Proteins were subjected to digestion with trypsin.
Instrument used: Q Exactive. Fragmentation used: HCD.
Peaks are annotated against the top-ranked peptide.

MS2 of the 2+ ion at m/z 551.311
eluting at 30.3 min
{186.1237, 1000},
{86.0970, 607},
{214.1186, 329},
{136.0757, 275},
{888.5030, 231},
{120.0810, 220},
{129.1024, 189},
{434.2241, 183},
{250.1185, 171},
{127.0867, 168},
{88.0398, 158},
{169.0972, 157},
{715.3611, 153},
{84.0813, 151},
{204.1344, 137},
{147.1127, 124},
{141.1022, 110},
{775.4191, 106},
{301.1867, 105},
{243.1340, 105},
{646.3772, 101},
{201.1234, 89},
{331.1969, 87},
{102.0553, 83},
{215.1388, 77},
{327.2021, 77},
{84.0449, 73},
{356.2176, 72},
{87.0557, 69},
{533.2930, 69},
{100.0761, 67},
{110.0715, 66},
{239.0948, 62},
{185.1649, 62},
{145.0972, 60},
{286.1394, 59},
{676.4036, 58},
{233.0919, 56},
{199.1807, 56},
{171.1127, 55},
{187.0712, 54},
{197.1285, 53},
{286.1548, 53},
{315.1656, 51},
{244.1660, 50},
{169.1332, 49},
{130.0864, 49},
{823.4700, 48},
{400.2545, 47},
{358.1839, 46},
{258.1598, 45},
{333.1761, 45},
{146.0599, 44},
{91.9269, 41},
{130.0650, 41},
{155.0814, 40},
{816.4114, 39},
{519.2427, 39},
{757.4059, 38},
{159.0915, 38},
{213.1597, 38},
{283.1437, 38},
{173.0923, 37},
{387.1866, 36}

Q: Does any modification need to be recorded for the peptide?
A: None to report.

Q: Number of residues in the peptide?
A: Length: 10 residues.

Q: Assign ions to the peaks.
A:
  84.0449 E-H2O immonium
  84.0813 K-NH3 immonium
  86.0970 L/I immonium
  87.0557 a1
  102.0553 E immonium
  129.1024 y1-H2O
  130.0864 y1-NH3
  147.1127 y1
  185.1649 int. VL-CO
  186.1237 a2
  187.0712 int. EG
  201.1234 int. VT
  204.1344 y2
  213.1597 int. VL
  214.1186 b2
  215.1388 int. LE-CO
  243.1340 int. LE
  315.1656 y3-H2O
  327.2021 b3
  333.1761 y3
  356.2176 int. LEL
  387.1866 int. VTEG
  434.2241 y4
  533.2930 y5
  646.3772 y6
  757.4059 y7-H2O
  775.4191 y7
  888.5030 y8

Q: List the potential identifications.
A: NVLELVTEGK, very strong

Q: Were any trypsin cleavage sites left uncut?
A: None were missed.